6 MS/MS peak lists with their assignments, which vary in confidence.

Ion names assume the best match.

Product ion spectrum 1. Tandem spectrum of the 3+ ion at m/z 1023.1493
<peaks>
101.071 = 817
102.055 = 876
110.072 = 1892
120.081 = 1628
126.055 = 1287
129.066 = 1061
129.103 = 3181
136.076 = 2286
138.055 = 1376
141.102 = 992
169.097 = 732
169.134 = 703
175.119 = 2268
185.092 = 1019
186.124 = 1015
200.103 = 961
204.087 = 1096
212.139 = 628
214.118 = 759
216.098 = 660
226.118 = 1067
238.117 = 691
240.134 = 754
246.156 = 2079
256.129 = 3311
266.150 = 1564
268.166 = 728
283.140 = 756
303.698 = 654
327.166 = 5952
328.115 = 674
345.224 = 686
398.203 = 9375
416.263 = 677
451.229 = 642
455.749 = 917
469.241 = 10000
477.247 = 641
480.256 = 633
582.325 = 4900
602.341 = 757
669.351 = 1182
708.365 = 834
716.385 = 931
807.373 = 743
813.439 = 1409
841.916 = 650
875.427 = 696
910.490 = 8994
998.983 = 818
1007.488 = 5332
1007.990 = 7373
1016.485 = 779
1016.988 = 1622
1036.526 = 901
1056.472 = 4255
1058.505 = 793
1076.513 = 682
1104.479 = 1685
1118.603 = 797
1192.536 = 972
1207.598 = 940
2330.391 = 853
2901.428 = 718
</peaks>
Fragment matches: none made
Suggested sequence: unidentified

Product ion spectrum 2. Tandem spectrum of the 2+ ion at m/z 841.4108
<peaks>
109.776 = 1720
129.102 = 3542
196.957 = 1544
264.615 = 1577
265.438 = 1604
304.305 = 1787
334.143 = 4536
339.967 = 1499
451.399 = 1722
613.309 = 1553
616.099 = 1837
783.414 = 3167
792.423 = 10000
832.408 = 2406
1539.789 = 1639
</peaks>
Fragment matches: none made
Suggested sequence: unassigned

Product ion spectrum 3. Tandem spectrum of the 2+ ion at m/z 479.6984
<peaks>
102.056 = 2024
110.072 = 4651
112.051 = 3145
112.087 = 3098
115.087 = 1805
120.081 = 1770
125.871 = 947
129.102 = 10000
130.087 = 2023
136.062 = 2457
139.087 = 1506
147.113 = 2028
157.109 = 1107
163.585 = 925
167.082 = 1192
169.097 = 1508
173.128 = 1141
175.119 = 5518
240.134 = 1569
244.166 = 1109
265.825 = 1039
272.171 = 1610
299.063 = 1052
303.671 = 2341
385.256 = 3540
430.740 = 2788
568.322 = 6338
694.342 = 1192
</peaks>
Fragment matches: none made
Suggested sequence: not identified

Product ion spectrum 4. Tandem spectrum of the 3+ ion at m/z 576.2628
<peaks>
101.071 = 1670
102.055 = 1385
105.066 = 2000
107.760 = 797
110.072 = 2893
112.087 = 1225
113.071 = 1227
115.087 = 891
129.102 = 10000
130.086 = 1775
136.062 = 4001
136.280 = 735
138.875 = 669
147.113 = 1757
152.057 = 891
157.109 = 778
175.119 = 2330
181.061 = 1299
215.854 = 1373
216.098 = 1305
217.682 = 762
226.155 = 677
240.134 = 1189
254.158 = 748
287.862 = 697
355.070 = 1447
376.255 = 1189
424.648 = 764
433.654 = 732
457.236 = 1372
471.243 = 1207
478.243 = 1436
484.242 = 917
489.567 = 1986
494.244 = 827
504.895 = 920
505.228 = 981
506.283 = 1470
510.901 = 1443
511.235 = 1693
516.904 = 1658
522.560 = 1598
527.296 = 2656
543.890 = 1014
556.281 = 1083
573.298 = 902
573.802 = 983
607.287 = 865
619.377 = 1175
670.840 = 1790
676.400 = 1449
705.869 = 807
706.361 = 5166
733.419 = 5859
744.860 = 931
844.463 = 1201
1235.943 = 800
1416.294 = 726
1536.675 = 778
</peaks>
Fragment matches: none made
Suggested sequence: unidentified

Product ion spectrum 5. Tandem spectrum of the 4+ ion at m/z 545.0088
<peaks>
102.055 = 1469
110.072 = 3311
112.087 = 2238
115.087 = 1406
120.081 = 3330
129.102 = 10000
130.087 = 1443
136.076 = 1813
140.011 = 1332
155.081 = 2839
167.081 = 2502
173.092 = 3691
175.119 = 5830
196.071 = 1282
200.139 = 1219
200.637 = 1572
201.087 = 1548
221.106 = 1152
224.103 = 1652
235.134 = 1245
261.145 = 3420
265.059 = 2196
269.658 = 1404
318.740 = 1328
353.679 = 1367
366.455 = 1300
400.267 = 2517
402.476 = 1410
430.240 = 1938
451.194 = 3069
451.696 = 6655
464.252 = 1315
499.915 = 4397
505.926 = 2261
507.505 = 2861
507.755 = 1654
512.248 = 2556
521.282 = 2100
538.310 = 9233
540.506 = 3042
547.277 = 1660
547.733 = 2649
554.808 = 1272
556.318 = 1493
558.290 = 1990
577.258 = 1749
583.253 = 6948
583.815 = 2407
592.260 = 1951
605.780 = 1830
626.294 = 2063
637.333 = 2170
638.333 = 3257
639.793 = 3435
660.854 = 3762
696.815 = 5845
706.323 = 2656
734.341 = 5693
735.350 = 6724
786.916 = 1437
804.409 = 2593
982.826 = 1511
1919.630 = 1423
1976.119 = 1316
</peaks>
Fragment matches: none made
Suggested sequence: none found

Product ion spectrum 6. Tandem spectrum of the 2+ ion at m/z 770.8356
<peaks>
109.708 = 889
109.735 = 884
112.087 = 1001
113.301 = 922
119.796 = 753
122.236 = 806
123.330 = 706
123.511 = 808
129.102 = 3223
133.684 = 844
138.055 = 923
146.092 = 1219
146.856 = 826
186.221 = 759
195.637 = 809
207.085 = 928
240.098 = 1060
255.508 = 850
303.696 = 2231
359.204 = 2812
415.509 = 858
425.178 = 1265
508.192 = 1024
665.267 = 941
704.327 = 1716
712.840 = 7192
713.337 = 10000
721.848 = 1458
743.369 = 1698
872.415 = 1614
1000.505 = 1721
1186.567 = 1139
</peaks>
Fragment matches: none made
Suggested sequence: no confident match

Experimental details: This one is from Homo sapiens. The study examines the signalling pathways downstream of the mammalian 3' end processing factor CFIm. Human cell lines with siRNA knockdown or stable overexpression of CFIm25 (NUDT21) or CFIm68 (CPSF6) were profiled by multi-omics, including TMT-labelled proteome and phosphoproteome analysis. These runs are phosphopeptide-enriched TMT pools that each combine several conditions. Instrument | Q Exactive HF.